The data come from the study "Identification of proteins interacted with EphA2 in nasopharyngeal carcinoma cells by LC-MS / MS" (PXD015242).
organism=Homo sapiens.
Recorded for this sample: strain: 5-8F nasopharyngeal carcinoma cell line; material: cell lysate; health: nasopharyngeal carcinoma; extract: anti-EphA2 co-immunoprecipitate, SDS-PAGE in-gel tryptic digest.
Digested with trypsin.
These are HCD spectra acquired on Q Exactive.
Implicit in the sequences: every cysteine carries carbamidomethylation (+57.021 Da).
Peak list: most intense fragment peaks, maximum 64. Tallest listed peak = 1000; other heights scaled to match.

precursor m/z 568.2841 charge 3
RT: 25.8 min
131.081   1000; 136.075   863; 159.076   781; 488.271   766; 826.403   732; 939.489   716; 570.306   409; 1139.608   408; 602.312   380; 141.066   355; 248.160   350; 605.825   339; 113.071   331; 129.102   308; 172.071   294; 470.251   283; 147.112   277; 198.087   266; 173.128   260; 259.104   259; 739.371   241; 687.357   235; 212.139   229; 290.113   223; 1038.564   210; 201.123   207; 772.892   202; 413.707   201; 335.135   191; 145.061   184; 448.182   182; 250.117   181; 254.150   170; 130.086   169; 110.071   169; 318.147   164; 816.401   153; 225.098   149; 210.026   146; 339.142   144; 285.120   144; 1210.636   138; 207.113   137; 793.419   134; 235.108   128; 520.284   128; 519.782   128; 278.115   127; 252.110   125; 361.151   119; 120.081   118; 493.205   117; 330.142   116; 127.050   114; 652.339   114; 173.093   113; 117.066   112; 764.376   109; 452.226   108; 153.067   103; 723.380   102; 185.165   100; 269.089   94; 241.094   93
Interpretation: ASGNYATVISHNPE(+14.02)TK (90%)
Error: -1.0 ppm
Species: Homo sapiens
Residues the ladder does not order: G3-N4, P13-E14
Explained peaks: immonium H = 110.071; int(SG-CO) = 117.066; int(SG-H2O) = 127.050; y1-H2O = 129.102; y1-NH3 = 130.086; a2 = 131.081; immonium Y = 136.075; b2-H2O = 141.066; int(SG) = 145.061; y1 = 147.112; b2 = 159.076; int(GN) = 172.071; int(AT) = 173.093; int(TV-CO) = 173.128; b3-H2O = 198.087; int(TV) = 201.123; int(YA-CO) = 207.113; int(SH) = 225.098; int(YA) = 235.108; int(SGN-H2O) = 241.094; y2 = 248.160; int(NY-CO) = 250.117; int(HN) = 252.110; int(SGN) = 259.104; int(NY) = 278.115; b4 = 330.142; int(GNY) = 335.135; int(SHN) = 339.142; y7^2+ = 413.707; int(ISHN) = 452.226; y8^2+ = 470.251; y4 = 488.271; b5 = 493.205; y9^2+ = 519.782; y9^2+ 13C = 520.284; y10^2+ = 570.306; y5 = 602.312; y11^2+ = 605.825; y12^2+ = 687.357; y6 = 739.371; y14-NH3^2+ = 764.376; y14^2+ = 772.892; y15^2+ = 816.401; y7 = 826.403; y8 = 939.489; y9 = 1038.564; y10 = 1139.608; y11 = 1210.636